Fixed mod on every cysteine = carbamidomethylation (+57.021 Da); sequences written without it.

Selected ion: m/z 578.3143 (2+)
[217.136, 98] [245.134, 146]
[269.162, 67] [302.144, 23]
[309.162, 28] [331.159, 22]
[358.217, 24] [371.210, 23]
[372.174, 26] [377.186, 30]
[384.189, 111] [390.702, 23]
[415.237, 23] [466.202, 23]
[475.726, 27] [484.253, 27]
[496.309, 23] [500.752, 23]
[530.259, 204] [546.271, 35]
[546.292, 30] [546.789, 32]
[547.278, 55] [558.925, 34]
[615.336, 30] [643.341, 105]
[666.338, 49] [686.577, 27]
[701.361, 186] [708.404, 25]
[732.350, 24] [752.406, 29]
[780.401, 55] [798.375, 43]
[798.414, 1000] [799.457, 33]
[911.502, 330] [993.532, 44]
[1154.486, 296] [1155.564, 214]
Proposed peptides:
* MLLPGFIDIH - confident
Calculated monoisotopic mass: 1154.6158 Da | Mass error: -1.5 ppm | Intensity explained: 62% | Backbone bonds with an ion: 5 of 9 | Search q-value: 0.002 | Protein's organism: Akkermansia muciniphila
Peak labels: 269.16: y2, 384.19: y3, 701.36: y6, 798.41: y7, 911.50: y8, 245.13: b2, 358.22: b3, 780.40: y7-H2O, 217.14: a2, 415.24: internal LPGF, 530.26: internal PGFID

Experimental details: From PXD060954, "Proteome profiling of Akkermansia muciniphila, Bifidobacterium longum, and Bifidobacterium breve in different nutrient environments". The sample analysed here came from Akkermansia muciniphila ATCC BAA-835. Conditions of this sample: strain: ATCC BAA-835; treatment: monoculture; medium: BHI base medium; material: cell pellet; time: 24 h. Cleaved with trypsin. The mass spectrometer used for acquisition was timsTOF Pro.